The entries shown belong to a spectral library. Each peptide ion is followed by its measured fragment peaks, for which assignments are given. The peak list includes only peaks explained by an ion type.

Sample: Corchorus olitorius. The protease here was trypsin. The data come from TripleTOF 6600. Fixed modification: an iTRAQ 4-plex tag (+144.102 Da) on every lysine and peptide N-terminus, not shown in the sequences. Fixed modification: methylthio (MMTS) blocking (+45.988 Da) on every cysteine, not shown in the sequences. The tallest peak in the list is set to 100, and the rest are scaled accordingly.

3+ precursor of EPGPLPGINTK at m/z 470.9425
211.144 / 12 (int. PL)
246.159 / 12 (a1)
274.150 / 37 (b1)
291.219 / 46 (y1)
387.229 / 20 (y6++)
392.259 / 42 (y2)
428.225 / 100 (b3)
488.291 / 12 (y3-H2O)
506.310 / 37 (y3)
619.395 / 24 (y4)
638.364 / 24 (b5)
676.413 / 28 (y5)
773.464 / 24 (y6)
792.449 / 21 (b7)
Confidence in the match: high, 99%

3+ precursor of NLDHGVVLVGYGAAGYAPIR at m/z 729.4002
110.069 / 40 (Imm-H)
175.120 / 20 (y1)
292.133 / 20 (int. YGA)
341.182 / 55 (b5++)
439.268 / 20 (y4-NH3)
456.300 / 20 (y4)
487.263 / 54 (b3)
676.377 / 30 (y6)
681.348 / 65 (b5)
747.425 / 61 (y7)
780.419 / 62 (b6)
875.461 / 42 (y9)
879.479 / 78 (b7)
1095.568 / 100 (y11)
Confidence in the match: high, 99%

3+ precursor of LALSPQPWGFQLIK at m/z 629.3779
120.078 / 40 (Imm-F)
145.110 / 20 (whole tag)
284.142 / 70 (int. PW)
291.216 / 100 (y1)
404.306 / 60 (y2)
414.326 / 40 (a3)
500.352 / 20 (y3-NH3)
511.341 / 80 (b4-H2O)
529.348 / 88 (b4)
754.453 / 60 (b6)
792.519 / 13 (y5)
849.541 / 21 (y6)
1035.614 / 30 (y7)
1132.670 / 30 (y8)
Confidence in the match: high, 99%

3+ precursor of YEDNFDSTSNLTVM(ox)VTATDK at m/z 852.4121
291.214 / 100 (y1)
507.286 / 29 (y3)
552.245 / 38 (b3)
666.293 / 48 (b4)
679.369 / 77 (y5)
778.439 / 23 (y6)
813.347 / 29 (b5)
928.389 / 39 (b6)
1098.440 / 19 (b8-H2O)
1116.482 / 19 (b8)
1125.597 / 19 (y9)
Confidence in the match: high, 99%

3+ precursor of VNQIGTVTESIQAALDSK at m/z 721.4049
291.214 / 43 (y1)
378.252 / 100 (y2)
458.283 / 21 (a3)
486.280 / 83 (b3)
493.283 / 57 (y3)
599.371 / 36 (b4)
656.392 / 14 (b5)
748.427 / 34 (y6)
757.424 / 45 (b6)
856.485 / 29 (b7)
939.536 / 14 (b8-H2O)
940.524 / 29 (b8-NH3)
1076.621 / 29 (y9)
1156.600 / 14 (b10-NH3)
Confidence in the match: high, 99%

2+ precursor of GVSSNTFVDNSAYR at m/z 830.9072
136.071 / 25 (Imm-Y)
202.132 / 88 (b1)
370.216 / 62 (b3-H2O)
457.241 / 25 (b4-H2O)
496.247 / 25 (y4)
589.301 / 100 (b5)
610.283 / 88 (y5)
725.313 / 25 (y6)
824.378 / 38 (y7)
971.465 / 12 (y8)
1273.566 / 43 (y11)
1342.596 / 12 (y12-H2O)
1360.594 / 38 (y12)
Confidence in the match: high, 99%